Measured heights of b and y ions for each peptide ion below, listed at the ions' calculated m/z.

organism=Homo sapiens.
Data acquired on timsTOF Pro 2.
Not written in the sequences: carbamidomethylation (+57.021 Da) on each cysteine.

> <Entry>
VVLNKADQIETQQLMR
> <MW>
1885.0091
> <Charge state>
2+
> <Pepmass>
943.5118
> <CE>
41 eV
675.361[75] [y5]
740.430[79] [b7]
776.408[98] [y6]
868.489[74] [b8]
905.451[77] [y7]
1018.535[16] [y8]
1146.594[34] [y9]
1261.620[38] [y10]
1332.658[100] [y11]
1339.722[59] [b12]
1580.864[87] [b14]

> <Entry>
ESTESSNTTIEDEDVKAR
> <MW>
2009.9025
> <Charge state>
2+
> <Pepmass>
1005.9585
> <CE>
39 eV
534.204[79] [b5]
588.346[92] [y5]
621.236[97] [b6]
717.389[59] [y6]
832.416[79] [y7]
836.327[100] [b8]
937.375[77] [b9]
961.458[92] [y8]
1074.543[38] [y9]
1175.590[68] [y10]
1390.681[64] [y12]

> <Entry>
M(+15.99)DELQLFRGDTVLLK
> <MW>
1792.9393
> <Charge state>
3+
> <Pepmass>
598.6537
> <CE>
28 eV
260.197[23] [y2]
263.070[90] [b2]
373.281[39] [y3]
392.112[97] [b3]
451.277[82] [y8²⁺]
505.196[53] [b4]
524.811[52] [y9²⁺]
581.353[69] [y10²⁺]
611.282[45] [b10²⁺]
633.255[29] [b5]
645.382[100] [y11²⁺]
661.806[31] [b11²⁺]
701.924[77] [y12²⁺]
711.340[45] [b12²⁺]
745.445[18] [y7]
746.339[31] [b6]
766.446[90] [y13²⁺]
823.959[73] [y14²⁺]

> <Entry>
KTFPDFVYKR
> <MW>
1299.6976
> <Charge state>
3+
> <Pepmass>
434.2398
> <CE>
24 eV
377.218[32] [b3]
462.751[44] [y7²⁺]
466.277[56] [y3]
536.285[100] [y8²⁺]
565.346[16] [y4]
586.809[40] [y9²⁺]
589.298[64] [b5]
712.414[36] [y5]
736.366[18] [b6]
827.441[36] [y6]
924.494[93] [y7]
1071.562[17] [y8]

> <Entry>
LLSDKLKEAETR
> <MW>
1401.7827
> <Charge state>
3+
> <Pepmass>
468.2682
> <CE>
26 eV
227.175[10] [b2]
276.167[12] [y2]
367.196[11] [y6²⁺]
405.209[10] [y3]
423.738[19] [y7²⁺]
429.234[8] [b4]
476.246[2] [y4]
487.785[32] [y8²⁺]
545.299[15] [y9²⁺]
557.329[8] [b5]
588.815[100] [y10²⁺]
605.289[25] [y5]
645.357[56] [y11²⁺]
670.413[10] [b6]
733.384[37] [y6]
846.468[26] [y7]
1089.590[6] [y9]

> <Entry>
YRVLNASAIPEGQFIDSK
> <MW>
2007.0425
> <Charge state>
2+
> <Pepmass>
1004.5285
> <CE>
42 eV
234.145[38] [y2]
419.240[82] [b3]
609.324[58] [y5]
646.367[85] [b5]
794.404[69] [y7]
804.436[48] [b7]
875.473[100] [b8]
988.557[82] [b9]
1020.500[42] [y9]

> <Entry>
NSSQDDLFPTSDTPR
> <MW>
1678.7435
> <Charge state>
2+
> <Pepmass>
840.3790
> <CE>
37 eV
202.082[66] [b2]
373.219[24] [y3]
488.246[17] [y4]
532.200[47] [b5]
575.278[59] [y5]
647.227[47] [b6]
760.311[85] [b7]
773.379[84] [y7]
907.379[10] [b8]
920.447[100] [y8]
1004.432[33] [b9]
1033.531[57] [y9]
1105.480[29] [b10]
1148.558[11] [y10]
1263.585[35] [y11]

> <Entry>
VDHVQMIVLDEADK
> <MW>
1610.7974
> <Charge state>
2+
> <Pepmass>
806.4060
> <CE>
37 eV
333.177[28] [y3]
352.162[61] [b3]
451.230[100] [b4]
462.219[81] [y4]
577.246[51] [y5]
579.289[59] [b5]
690.330[94] [y6]
710.329[58] [b6]
789.399[49] [y7]
823.413[59] [b7]
902.483[96] [y8]
922.482[39] [b8]
1033.523[22] [y9]
1035.566[21] [b9]
1150.593[55] [b10]
1161.582[43] [y10]
1260.650[38] [y11]
1279.635[45] [b11]
1350.672[25] [b12]

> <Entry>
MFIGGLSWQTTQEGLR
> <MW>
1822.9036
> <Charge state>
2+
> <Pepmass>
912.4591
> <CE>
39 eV
279.116[69] [b2]
288.203[66] [y2]
345.224[52] [y3]
449.222[55] [b4]
474.267[58] [y4]
506.243[51] [b5]
602.326[11] [y5]
619.327[67] [b6]
703.373[78] [y6]
804.421[100] [y7]
892.439[85] [b8]
932.480[74] [y8]
1020.497[11] [b9]
1118.559[22] [y9]
1121.545[12] [b10]
1205.591[91] [y10]
1222.593[24] [b11]
1350.651[44] [b12]
1375.696[51] [y12]
1432.718[35] [y13]
1479.694[22] [b13]

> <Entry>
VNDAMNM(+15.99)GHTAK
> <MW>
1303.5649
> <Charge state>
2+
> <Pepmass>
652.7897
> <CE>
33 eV
329.146[48] [b3]
400.183[82] [b4]
456.257[28] [y4]
513.278[62] [y5]
645.266[30] [b6]
660.313[72] [y6]
774.356[62] [y7]
792.302[69] [b7]
905.397[98] [y8]
976.434[100] [y9]
986.382[26] [b9]
1091.461[69] [y10]
1205.504[66] [y11]

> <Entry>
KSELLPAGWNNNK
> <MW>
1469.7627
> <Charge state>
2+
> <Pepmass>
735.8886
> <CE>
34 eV
375.199[78] [y3]
458.261[42] [b4]
571.345[100] [b5]
732.342[42] [y6]
739.435[65] [b7]
900.432[53] [y8]
982.536[45] [b9]
1013.516[41] [y9]
1126.600[52] [y10]
1342.675[53] [y12]

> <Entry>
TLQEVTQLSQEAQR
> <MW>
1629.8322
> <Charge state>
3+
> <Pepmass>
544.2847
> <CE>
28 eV
215.139[12] [b2]
303.178[18] [y2]
343.198[21] [b3]
359.678[18] [y6²⁺]
374.215[18] [y3]
416.220[25] [y7²⁺]
472.240[36] [b4]
480.249[27] [y8²⁺]
503.257[15] [y4]
530.773[6] [y9²⁺]
571.309[15] [b5]
580.307[11] [y10²⁺]
631.316[44] [y5]
672.356[20] [b6]
708.857[10] [y12²⁺]
718.348[100] [y6]
765.400[12] [y13²⁺]
800.415[13] [b7]
831.432[38] [y7]
913.499[11] [b8]
959.490[14] [y8]
1060.538[8] [y9]
1159.607[2] [y10]

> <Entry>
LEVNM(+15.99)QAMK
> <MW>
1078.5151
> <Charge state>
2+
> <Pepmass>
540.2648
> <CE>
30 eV
243.134[26] [b2]
342.202[18] [b3]
456.245[19] [b4]
603.281[28] [b5]
624.284[49] [y5]
738.327[46] [y6]
802.376[22] [b7]
837.396[100] [y7]
966.438[45] [y8]

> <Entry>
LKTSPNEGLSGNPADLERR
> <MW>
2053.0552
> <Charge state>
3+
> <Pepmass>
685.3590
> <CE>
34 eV
242.186[75] [b2]
430.266[49] [b4]
573.347[31] [y4]
641.362[39] [b6]
642.836[29] [y12²⁺]
759.411[14] [y6]
764.379[35] [y14²⁺]
770.404[16] [b7]
812.906[53] [y15²⁺]
856.422[100] [y16²⁺]
906.945[71] [y17²⁺]
970.993[30] [y18²⁺]
1114.560[24] [y10]